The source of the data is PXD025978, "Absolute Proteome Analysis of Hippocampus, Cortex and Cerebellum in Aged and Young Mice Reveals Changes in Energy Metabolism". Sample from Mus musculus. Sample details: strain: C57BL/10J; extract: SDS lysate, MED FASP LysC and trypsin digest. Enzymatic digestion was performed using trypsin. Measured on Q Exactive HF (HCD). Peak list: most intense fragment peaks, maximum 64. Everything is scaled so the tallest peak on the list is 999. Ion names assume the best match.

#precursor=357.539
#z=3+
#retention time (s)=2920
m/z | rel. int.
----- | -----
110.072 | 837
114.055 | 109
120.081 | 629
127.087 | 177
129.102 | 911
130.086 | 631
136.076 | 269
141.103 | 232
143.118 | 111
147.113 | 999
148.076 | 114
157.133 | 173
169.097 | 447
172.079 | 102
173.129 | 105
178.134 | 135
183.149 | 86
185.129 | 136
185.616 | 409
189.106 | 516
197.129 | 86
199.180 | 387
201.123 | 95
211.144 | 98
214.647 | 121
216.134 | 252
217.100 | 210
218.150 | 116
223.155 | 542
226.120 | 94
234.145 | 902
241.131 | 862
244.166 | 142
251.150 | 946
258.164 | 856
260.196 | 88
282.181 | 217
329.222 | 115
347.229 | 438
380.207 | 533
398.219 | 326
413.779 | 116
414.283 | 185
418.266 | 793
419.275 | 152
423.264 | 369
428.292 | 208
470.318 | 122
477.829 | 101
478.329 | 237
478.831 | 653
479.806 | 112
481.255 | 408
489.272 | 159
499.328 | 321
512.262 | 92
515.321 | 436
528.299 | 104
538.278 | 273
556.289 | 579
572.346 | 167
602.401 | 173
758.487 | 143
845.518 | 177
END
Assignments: 147.113 -> y1 | 234.145 -> y2 | 347.229 -> y3 | 418.266 -> y4 | 515.321 -> y5 | 258.164 -> y5²⁺ | 572.346 -> y6 | 251.150 -> b2 | 398.219 -> b3 | 556.289 -> b5 | 129.102 -> y1-H2O | 130.086 -> y1-NH3 | 216.134 -> y2-H2O | 329.222 -> y3-H2O | 201.123 -> y4-NH3²⁺ | 380.207 -> b3-H2O | 481.255 -> b4-H2O | 241.131 -> b4-H2O²⁺ | 538.278 -> b5-H2O | 223.155 -> a2 | 141.103 -> PA-CO internal | 157.133 -> AL-CO internal | 169.097 -> PA internal | 185.129 -> AL internal | 226.120 -> GPA internal | 282.181 -> PAL internal | 110.072 -> imm. H | 120.081 -> imm. F
Interpretation: HLFTGPALSK 99%
Modifications: none
Molecular formula: C50H79N13O13
Calculated mass: 1069.5920 Da
Matched intensity: 67%
Backbone bonds with an ion: 8 of 9
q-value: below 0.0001
Neutral mass: 1069.595 Da